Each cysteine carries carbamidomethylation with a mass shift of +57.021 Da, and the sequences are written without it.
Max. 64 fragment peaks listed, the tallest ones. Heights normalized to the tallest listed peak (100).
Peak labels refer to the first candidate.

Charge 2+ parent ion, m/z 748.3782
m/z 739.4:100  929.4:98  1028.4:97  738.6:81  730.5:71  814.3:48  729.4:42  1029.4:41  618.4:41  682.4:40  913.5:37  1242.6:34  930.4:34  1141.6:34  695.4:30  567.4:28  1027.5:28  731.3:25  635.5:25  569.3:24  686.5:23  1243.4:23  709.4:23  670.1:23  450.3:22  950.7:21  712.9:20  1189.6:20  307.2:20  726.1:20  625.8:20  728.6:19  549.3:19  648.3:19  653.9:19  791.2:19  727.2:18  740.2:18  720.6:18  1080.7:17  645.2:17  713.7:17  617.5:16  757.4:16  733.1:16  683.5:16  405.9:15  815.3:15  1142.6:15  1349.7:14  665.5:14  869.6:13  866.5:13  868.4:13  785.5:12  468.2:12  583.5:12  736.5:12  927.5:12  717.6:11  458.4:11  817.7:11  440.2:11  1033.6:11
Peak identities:
- 307.2: y2
- 569.3: y4
- 757.4: y6
- 814.3: y7
- 929.4: y8
- 1028.4: y9
- 1141.6: y10
- 1242.6: y11
- 468.2: b5
- 567.4: b6
- 682.4: b7
- 927.5: b10
- 1189.6: b12
- 1349.7: b13
- 450.3: b5-H2O
- 549.3: b6-H2O
- 440.2: a5
- 683.5: b7 isotope
- 815.3: y7 isotope
- 930.4: y8 isotope
- 1029.4: y9 isotope
- 1142.6: y10 isotope
- 1243.4: y11 isotope
Ranking:
  GPVTLVDGSTYVCK: 99%
Mods: only the fixed ones
Theoretical neutral mass: 1494.7388 Da
Precursor mass error: +2.0 ppm
Bonds covered: 9 of 13
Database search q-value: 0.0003

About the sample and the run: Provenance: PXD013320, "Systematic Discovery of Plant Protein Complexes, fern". Derived from Ceratopteris richardii. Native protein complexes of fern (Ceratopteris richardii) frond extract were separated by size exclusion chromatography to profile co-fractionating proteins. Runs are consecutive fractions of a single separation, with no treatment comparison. Recorded for this sample: run type: fraction series; material: frond extract; extract: native extract, size exclusion chromatography. Cleavage enzyme: trypsin. Spectrometer: Orbitrap Fusion. Fragment tolerance: 0.5 m/z.